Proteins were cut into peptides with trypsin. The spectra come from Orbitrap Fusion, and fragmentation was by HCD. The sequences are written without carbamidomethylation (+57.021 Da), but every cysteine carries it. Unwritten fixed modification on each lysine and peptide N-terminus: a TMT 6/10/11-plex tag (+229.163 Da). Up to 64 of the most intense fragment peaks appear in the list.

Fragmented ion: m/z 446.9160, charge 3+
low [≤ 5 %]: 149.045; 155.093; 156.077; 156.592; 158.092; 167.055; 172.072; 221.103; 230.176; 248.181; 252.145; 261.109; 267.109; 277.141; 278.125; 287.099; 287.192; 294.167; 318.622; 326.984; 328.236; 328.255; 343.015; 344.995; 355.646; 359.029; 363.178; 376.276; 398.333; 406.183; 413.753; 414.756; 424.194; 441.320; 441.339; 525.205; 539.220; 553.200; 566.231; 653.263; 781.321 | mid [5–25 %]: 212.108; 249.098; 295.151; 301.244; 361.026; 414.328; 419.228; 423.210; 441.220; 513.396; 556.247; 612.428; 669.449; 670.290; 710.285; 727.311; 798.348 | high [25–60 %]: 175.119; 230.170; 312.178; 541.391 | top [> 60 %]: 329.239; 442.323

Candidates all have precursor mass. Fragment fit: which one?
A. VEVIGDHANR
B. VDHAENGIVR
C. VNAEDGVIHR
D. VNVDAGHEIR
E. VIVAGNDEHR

Candidate E. Matches among the b and y ions: 2 for A, 2 for B, 4 for C, 2 for D and 13 for E.

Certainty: firm
Peak identities:
- 175.119: y1
- 312.178: y2
- 156.592: y2^2+
- 441.220: y3
- 556.247: y4
- 670.290: y5
- 727.311: y6
- 798.348: y7
- 329.239: b1
- 442.323: b2
- 541.391: b3
- 612.428: b4
- 669.449: b5
- 158.092: y1-NH3
- 294.167: y2-H2O
- 295.151: y2-NH3
- 423.210: y3-H2O
- 424.194: y3-NH3
- 212.108: y3-H2O^2+
- 539.220: y4-NH3
- 653.263: y5-NH3
- 710.285: y6-NH3
- 355.646: y6-NH3^2+
- 781.321: y7-NH3
- 301.244: a1
- 414.328: a2
- 513.396: a3
- 172.072: internal GN
- 249.098: internal EH-H2O
- 267.109: internal EH
- 287.099: internal GND
- 230.170: cleaved tag